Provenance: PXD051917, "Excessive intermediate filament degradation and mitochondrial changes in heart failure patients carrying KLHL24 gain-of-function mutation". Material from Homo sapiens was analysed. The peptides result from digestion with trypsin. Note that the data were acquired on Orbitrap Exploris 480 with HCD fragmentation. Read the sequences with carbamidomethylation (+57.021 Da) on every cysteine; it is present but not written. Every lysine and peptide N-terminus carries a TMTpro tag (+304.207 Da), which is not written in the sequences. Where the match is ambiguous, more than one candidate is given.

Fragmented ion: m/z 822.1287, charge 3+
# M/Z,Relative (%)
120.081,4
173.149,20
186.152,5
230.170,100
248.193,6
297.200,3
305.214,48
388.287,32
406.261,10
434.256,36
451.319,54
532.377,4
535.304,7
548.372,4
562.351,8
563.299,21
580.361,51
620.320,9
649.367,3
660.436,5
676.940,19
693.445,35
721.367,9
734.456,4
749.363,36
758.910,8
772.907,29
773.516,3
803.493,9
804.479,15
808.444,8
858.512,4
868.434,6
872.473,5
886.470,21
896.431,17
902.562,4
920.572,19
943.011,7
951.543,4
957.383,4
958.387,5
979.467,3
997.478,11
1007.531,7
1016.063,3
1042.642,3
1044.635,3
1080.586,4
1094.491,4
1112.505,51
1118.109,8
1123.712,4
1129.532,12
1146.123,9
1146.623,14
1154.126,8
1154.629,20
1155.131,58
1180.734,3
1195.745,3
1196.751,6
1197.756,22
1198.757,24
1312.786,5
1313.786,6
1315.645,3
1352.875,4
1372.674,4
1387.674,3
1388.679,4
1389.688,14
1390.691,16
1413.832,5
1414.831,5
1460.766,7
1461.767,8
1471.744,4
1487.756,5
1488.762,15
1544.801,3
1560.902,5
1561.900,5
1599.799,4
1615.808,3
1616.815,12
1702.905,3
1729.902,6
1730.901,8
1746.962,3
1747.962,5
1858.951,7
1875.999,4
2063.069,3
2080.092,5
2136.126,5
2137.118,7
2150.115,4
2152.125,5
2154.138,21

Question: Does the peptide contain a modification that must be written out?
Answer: No modification to report.

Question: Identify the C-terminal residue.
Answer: Lysine, i.e. K.

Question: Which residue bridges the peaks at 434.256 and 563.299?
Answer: Gap of 129.043 observed, consistent with residue mass 129.043 for glutamate (E).

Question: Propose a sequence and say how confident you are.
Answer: EEGEFTDKVQIEK (99%)

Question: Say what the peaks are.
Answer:
* 120.081 = Imm-F
* 305.214 = cleaved tag
* 406.261 = a1
* 434.256 = b1
* 451.319 = y1
* 532.377 = KV internal
* 535.304 = a2
* 562.351 = y2-H2O
* 563.299 = b2
* 580.361 = y2
* 620.320 = b3
* 660.436 = KVQ internal
* 676.940 = y6++
* 693.445 = y3
* 721.367 = a4
* 734.456 = y7++
* 749.363 = b4
* 772.907 = b8++
* 773.516 = KVQI internal
* 803.493 = y4-H2O
* 804.479 = y4-NH3
* 858.512 = y9++
* 868.434 = a5
* 886.470 = b10++
* 896.431 = b5
* 902.562 = y5-H2O
* 920.572 = y5
* 943.011 = b11++
* 951.543 = y11++
* 979.467 = b6-H2O
* 997.478 = b6
* 1007.531 = b12++
* 1016.063 = y12++
* 1094.491 = b7-H2O
* 1112.505 = b7
* 1352.875 = y6
* 1544.801 = b8

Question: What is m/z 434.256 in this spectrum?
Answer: m/z 434.256 is b1: the first residue (E), charge 1+.

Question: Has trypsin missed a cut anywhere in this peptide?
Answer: The count is 1, after K8.